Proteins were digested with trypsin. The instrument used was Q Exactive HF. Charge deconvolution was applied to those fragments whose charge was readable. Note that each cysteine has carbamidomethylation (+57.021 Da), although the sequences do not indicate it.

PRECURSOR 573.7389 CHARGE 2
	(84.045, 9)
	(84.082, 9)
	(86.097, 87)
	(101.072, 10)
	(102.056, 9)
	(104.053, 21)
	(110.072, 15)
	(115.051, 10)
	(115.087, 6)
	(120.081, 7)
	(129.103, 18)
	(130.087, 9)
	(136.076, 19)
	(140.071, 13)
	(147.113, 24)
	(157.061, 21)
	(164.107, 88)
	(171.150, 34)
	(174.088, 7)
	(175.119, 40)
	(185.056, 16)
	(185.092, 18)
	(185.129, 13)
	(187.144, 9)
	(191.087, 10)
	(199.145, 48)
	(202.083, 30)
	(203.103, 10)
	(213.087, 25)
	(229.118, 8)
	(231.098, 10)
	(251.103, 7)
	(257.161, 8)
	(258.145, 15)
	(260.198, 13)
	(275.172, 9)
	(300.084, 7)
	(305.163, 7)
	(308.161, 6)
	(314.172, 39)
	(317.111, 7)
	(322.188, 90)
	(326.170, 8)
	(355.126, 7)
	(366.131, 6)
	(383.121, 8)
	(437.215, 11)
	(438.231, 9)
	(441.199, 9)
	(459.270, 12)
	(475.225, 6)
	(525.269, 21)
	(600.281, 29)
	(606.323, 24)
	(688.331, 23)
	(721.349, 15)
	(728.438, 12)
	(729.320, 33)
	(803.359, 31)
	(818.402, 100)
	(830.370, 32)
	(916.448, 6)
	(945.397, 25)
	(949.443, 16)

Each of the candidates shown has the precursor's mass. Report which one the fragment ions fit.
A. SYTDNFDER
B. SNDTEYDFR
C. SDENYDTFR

Best fit: B

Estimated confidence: high, 99%
Peaks accounted for: imm(E-H2O) 84.045; imm(E) 102.056; imm(F) 120.081; imm(Y) 136.076; a2 174.088; y1 175.119; b2-NH3 185.056; b2 202.083; b3-NH3 300.084; y2-NH3 305.163; b3 317.111; y2 322.188; y3 437.215; y4 600.281; y5 729.320; y6 830.370; y7 945.397